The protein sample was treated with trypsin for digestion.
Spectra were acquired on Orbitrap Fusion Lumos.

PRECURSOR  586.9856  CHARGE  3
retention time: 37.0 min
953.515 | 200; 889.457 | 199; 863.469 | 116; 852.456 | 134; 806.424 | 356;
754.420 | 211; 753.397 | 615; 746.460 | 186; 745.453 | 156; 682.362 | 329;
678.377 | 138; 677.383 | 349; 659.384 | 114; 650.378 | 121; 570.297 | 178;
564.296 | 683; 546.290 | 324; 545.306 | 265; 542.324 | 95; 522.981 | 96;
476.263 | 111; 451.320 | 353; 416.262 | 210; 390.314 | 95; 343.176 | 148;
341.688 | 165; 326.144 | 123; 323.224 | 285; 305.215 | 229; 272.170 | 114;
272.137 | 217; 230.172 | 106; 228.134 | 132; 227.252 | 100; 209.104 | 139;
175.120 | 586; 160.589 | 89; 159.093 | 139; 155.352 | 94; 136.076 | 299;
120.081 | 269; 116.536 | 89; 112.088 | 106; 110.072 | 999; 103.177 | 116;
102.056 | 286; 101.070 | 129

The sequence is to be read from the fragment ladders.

The precursor sits at m/z 586.9856 with charge 3+, so the neutral mass is 1757.935 Da.

The y series goes from the C-terminus, and its starting value is water plus a proton (19.018):
y1 175.120: +156.102 = R
y3 416.262: +241.142 = possibly L/I + Q
y4 545.306: +129.044 = E
y5 682.362: +137.056 = H
y6 753.397: +71.035 = A
y7 852.456: +99.059 = V
y8 953.515: +101.059 = T
From the last y ion to the whole peptide (MH+): 805.43 = residues left unassigned

b series | from N-terminus | start H+ (1.007):
b 564.296: +563.289 = possibly C(+57.02) + V, or M + Q, after taking off the terminal +304.21
b 677.383: +113.087 = L/I
b 806.424: +129.041 = E

Sequence with mass gaps: (563.289 Da)LETVAHE(241.142 Da)R. Read L as L or I.

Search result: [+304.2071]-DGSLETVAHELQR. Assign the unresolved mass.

563.289: [+304.2071]-DGS, 563.288 by calculation
241.142: LQ, 241.143 by calculation
Calculated mass 1757.923 Da; observed 1757.935 Da.

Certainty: almost certain
Marked peaks: Imm-H = 110.072, b3 = 564.296, y6 = 753.397, y1 = 175.120, b5 = 806.424, b4 = 677.383, y5 = 682.362, b3-H2O = 546.290, Imm-E = 102.056, y4 = 545.306, tag ion = 305.215, y3 = 416.262, y8 = 953.515, b6-H2O = 889.457, y5++ = 341.688, int(AH) = 209.104, y7 = 852.456, Imm-Q = 101.070, Imm-R-NH3 = 112.088